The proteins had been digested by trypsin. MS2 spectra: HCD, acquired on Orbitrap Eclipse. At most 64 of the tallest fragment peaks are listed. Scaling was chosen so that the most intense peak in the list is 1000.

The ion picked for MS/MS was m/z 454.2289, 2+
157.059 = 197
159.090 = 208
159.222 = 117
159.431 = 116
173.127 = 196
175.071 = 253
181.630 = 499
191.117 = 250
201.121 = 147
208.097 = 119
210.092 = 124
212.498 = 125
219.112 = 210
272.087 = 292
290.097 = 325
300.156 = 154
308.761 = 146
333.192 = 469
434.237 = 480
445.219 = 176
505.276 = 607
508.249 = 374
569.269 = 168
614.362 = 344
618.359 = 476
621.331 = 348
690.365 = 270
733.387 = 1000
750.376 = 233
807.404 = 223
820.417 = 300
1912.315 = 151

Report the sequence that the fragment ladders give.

The precursor ion (m/z 454.2289, charge 2+) has a neutral mass of 906.443 Da.

y ions read from the C-terminal end; the starting point is water plus a proton (19.018):
y2 333.192: +314.174 = a mass that would fit K + W
y3 434.237: +101.045 = T
y4 505.276: +71.039 = A
y5 618.359: +113.083 = L/I
y6 733.387: +115.028 = D
y7 820.417: +87.030 = S
What is left from the last y ion to MH+: 87.03 = S

b ladder, starting at 1.007 for a proton, read from the N-terminus:
b2 175.071: +174.064 = maybe S + S
b3 290.097: +115.026 = D

Combined: SSDLAT[gap 314.174]. These steps give only the mass of each gap. I and L are not distinguished.

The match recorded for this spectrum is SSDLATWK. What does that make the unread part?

314.174 Da is WK, whose residues add up to 314.174.
Its calculated mass is 906.445 Da, and the precursor gives 906.443.

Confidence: secure, 99%
Marked peaks:
733.387,y6
505.276,y4
434.237,y3
618.359,y5
333.192,y2
290.097,b3
820.417,y7
272.087,b3-H2O
175.071,b2
159.090,imm(W)
157.059,b2-H2O
445.219,precursor-H2O^2
300.156,internal DLA